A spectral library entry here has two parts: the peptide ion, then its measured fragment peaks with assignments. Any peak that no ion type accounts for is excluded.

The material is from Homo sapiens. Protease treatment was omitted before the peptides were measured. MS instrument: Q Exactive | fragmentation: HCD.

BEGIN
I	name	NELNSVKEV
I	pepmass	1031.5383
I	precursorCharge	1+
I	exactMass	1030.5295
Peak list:
    84.0812: 3739 "imm(K-NH3)"
    86.0971: 1921 "imm(L/I)"
    244.0924: 2838 "b2"
    357.1773: 3763 "b3"
    357.2151: 1362 "y3-H2O"
    375.2234: 5521 "y3"
    471.2205: 2375 "b4"
    540.2425: 2250 "b5-H2O"
    558.2493: 2806 "b5"
    561.3271: 1961 "y5"
    639.3115: 4219 "b6-H2O"
    640.2930: 1382 "b6-NH3"
    657.3192: 2844 "b6"
    675.3680: 1722 "y6"
    788.4559: 2098 "y7"
    896.4442: 1796 "b8-H2O"
    897.4271: 1291 "b8-NH3"
    914.4587: 7844 "b8"
    1013.5323: 7608 "p-H2O"
    1014.5153: 10000 "p-NH3"
END
Match confidence: confident, 99%

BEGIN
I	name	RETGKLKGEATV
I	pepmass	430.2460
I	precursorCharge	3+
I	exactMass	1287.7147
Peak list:
    102.0554: 1087 "imm(E)"
    118.0865: 5944 "y1"
    201.1232: 2714 "y2-H2O"
    219.1340: 2001 "y2"
    286.1505: 575 "b2"
    407.2505: 506 "b7++"
    424.2443: 3615 "p-H2O+++"
    444.2187: 771 "b4"
    500.2874: 942 "b9++"
    535.8022: 4613 "b10++"
    572.3230: 1462 "b5"
    577.3203: 3148 "b11-H2O++"
    586.3248: 10000 "b11++"
    685.3964: 573 "b6"
END
Match confidence: confident, 99%